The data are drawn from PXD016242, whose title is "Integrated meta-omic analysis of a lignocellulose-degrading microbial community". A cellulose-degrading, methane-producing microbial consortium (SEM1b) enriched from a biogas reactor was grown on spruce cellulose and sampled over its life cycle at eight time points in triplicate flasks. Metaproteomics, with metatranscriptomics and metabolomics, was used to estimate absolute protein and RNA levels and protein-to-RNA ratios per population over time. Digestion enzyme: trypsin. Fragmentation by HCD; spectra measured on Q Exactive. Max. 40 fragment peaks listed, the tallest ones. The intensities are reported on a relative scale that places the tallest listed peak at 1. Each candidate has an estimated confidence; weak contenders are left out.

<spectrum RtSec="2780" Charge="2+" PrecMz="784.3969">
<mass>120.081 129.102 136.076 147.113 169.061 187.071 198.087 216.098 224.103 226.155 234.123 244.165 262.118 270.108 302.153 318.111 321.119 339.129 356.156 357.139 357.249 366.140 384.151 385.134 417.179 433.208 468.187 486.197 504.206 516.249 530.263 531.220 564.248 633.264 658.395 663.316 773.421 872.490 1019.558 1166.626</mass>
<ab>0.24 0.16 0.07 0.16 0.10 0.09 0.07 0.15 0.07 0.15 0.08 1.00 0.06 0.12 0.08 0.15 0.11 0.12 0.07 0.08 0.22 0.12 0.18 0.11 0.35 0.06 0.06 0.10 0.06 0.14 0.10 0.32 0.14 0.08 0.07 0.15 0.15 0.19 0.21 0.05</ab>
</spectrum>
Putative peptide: EGTNFFVDAMVIPK
Estimated probability: 99%
Mods: none
Calculated mass: 1566.7752 Da
Intensity explained: 75%
Bond coverage: 9 of 13
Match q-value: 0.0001
Protein match: Extracellular solute-binding protein family 1 (Cthe_0747, A3DDF3)
Observed mass: 1566.779 Da
Order not shown by the fragments: E1-G2, T3-N4, A9-V11
Fragment annotation:
mz,ion
120.081,immonium F
129.102,y1-H2O
147.113,y1
169.061,b2-H2O
187.071,b2
198.087,int TN-H2O
216.098,int TN
226.155,y2-H2O
234.123,int NF-CO
244.165,y2
262.118,int NF
270.108,b3-H2O
302.153,int AMV
318.111,int DAM
357.249,y3
384.151,b4-H2O
385.134,b4-NH3
417.179,int VDAM
433.208,int FVDA
531.220,b5-H2O
658.395,y6
773.421,y7
872.490,y8
1019.558,y9
1166.626,y10